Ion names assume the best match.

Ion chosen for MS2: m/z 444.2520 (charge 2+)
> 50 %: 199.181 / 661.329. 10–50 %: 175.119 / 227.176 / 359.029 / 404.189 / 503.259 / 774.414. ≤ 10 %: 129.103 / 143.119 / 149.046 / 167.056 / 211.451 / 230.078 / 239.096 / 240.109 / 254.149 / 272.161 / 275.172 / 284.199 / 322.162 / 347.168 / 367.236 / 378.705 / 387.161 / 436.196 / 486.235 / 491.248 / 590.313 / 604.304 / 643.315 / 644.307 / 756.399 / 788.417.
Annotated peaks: y7 = 661.329, a2 = 199.181, y8 = 774.414, b2 = 227.176, y4 = 404.189, y5 = 503.259, y1 = 175.119, y7-H2O = 643.315, y6 = 604.304, y7-NH3 = 644.307, y4-NH3 = 387.161, y8-H2O = 756.399, b3 = 284.199, internal GGD = 230.078, y3 = 347.168, y7-H2O^2 = 322.162, y5-NH3 = 486.235, b4-H2O = 367.236, internal LGT = 272.161, internal LGT-H2O = 254.149, y8-H2O^2 = 378.705
Potential peptides:
* ILGTVGGDR: near certain
Modifications: none | Mass error: +2.5 ppm | Protein match: Phosphoribosylformylglycinamidine synthase subunit PurL (purL, Q57DR8) | Position in protein: 698-706 | Species: Brucella abortus | Observed mass: 886.489 Da | Order not shown by the fragments: G7-D8

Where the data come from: The sample under study is from Brucella abortus. Conditions of this sample: strain: 104-M; material: cells. The peptides come from proteins digested with trypsin. Instrument of acquisition: Q Exactive.